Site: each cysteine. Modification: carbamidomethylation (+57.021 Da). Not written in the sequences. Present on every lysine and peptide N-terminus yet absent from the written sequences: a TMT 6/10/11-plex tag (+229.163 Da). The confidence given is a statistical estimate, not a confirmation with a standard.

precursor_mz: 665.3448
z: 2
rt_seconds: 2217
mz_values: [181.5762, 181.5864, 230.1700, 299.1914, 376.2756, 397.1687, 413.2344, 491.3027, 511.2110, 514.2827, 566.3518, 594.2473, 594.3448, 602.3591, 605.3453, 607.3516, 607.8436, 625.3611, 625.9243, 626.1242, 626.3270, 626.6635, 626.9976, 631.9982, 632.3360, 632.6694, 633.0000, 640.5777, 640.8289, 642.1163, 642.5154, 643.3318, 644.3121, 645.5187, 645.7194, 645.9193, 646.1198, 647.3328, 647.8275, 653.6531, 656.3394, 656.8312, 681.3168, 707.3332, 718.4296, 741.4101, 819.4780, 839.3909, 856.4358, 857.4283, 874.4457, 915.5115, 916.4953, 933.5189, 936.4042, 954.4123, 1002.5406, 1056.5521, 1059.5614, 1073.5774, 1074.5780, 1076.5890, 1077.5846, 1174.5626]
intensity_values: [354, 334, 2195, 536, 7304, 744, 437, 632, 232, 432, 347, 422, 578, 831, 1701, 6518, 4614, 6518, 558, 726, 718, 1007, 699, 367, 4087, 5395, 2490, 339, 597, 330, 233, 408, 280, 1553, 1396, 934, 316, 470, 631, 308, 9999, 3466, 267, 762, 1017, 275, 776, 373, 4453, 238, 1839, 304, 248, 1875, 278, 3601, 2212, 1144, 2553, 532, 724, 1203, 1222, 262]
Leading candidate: S[+79.9663]NTINDK
Match probability: 99%
Mods: phosphorylation on S1; Molecular formula: C47[13C]8H95N12[15N]2O21P; Monoisotopic mass: 1328.6743 Da; Precursor mass error: +0.6 ppm; Share of listed intensity explained: 42%; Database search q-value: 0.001; Protein: J domain-containing protein (PF3D7_1142100, Q8IHU4); Residues: 2109-2115; Residues whose order the peaks leave open: none
Fragment annotation: 376.28 y1; 491.30 y2; 605.35 y3; 718.43 y4; 819.48 y5; 933.52 y6; 397.17 b1; 511.21 b2; 839.39 b5; 954.41 b6; 915.51 y6-H2O; 916.50 y6-NH3; 413.23 b2-H3PO4; 514.28 b3-H3PO4; 594.25 b3-H2O; 707.33 b4-H2O; 741.41 b5-H3PO4; 856.44 b6-H3PO4; 936.40 b6-H2O; 656.34 parent-H2O(2+); 656.83 parent-NH3(2+); 230.17 tag ion

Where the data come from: Origin (species): Plasmodium falciparum 3D7. The sample: strain: 3D7 DiCre PP7-HA:loxP; material: schizonts (saponin-lysed parasite pellet); medium: RPMI 1640 with Albumax II in human erythrocytes; extract: SMOAC phosphopeptide enrichment, basic reversed-phase fractionation; tmt channels: vehicle (DMSO) vs rapamycin-induced PP7 disruption, 5 each; fraction: fraction 4. The peptides come from proteins digested with trypsin. Acquired on Orbitrap Eclipse with CID.